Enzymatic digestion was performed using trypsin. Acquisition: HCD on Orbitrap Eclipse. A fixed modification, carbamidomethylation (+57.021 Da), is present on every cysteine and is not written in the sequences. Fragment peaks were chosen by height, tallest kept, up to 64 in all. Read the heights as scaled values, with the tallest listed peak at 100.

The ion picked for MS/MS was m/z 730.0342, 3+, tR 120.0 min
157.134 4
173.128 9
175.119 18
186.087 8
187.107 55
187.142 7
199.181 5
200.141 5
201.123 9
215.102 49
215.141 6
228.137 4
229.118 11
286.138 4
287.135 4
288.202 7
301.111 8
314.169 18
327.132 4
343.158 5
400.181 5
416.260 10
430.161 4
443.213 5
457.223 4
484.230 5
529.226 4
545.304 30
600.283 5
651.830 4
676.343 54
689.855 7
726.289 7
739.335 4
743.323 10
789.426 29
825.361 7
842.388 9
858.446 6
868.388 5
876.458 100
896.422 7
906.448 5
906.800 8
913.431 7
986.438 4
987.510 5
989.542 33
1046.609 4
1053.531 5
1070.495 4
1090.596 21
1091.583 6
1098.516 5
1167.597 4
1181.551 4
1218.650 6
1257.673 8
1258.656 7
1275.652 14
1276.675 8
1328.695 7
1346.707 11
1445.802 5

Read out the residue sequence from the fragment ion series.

Converting the precursor at m/z 730.0342 (3+) to neutral mass gives 2187.081 Da.

y series from the C-terminal end, starting value H2O + H+ (19.018):
y1 175.119: +156.101 = R
y2 288.202: +113.083 = L/I
y3 416.260: +128.058 = Q
y4 545.304: +129.044 = E
y5 676.343: +131.039 = M
y6 789.426: +113.083 = L/I
y7 876.458: +87.032 = S
y8 989.542: +113.084 = L/I
y9 1090.596: +101.054 = T
y10 1218.650: +128.054 = Q
y? 1346.707: +128.057 = a mass that would fit Q, or A + G
Subtract the last y ion from the whole peptide (MH+): 841.38 = residues left unassigned

Start at 1.007 (a proton) and follow the b series from the N-terminus:
b2 215.102: +214.095 = a mass that would fit D + V
b3 314.169: +99.067 = V
b4 443.213: +129.044 = E
b? 743.323: +300.110 = a mass that would fit H + Y, or N + W
b? 842.388: +99.065 = V
b? 913.431: +71.043 = A
b? 1098.516: +185.085 = a mass that would fit A + N, or G + Q

Joining the ladders at b 913.431 and y 1218.650: 57.01 = G

From these steps alone: [214.095]VE[300.110]VAGQTLSLMEQLR. Each L may be isoleucine.

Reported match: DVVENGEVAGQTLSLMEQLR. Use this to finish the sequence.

214.095 Da is DV, whose residues add up to 214.095.
300.110 Da is NGE, whose residues add up to 300.107.
Calculated mass 2187.084 Da; observed 2187.081 Da.

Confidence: 0.99
Fragment ions: 173.128 int. LS-CO; 175.119 y1; 186.087 int. GQ; 187.107 a2; 187.142 int. TL-CO; 201.123 int. LS; 215.102 b2; 215.141 int. TL; 229.118 int. VE; 286.138 int. GEV; 287.135 int. GQT; 288.202 y2; 301.111 int. ENG; 314.169 b3; 343.158 int. VEN; 400.181 int. VENG; 416.260 y3; 443.213 b4; 545.304 y4; 676.343 y5; 726.289 b7-NH3; 743.323 b7; 789.426 y6; 825.361 b8-NH3; 842.388 b8; 858.446 y7-H2O; 876.458 y7; 913.431 b9; 987.510 y18²⁺; 989.542 y8; 1090.596 y9; 1098.516 b11; 1181.551 b12-H2O; 1218.650 y10; 1257.673 y11-H2O; 1258.656 y11-NH3; 1328.695 y12-H2O; 1346.707 y12